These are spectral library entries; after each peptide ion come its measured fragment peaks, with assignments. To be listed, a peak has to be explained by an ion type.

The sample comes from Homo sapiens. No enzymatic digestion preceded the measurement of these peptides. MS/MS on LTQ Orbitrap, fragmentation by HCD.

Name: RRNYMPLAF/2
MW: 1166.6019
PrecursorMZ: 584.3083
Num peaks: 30
120.080 13 immonium F
136.075 5 immonium Y
166.086 32 y1
183.148 12 PL-CO internal
211.144 16 PL internal
237.123 31 y2
282.180 18 PLA internal
287.147 4 b4-NH3^2+
313.209 7 b2
352.667 14 b5-NH3^2+
361.180 18 b5^2+
401.194 23 b6-NH3^2+
409.707 22 b6^2+
427.250 7 b3
447.259 40 y4
457.736 14 b7-NH3^2+
466.248 69 b7^2+
493.254 16 b8-NH3^2+
501.768 100 b8^2+
573.288 15 b4-NH3
575.307 18 prec-H2O^2+
575.795 68 prec-NH3^2+
578.299 6 y5
590.314 7 b4
704.328 85 b5-NH3
721.357 20 b5
914.463 38 b7-NH3
931.489 6 b7
985.504 18 b8-NH3
1002.531 4 b8
Certainty: 0.99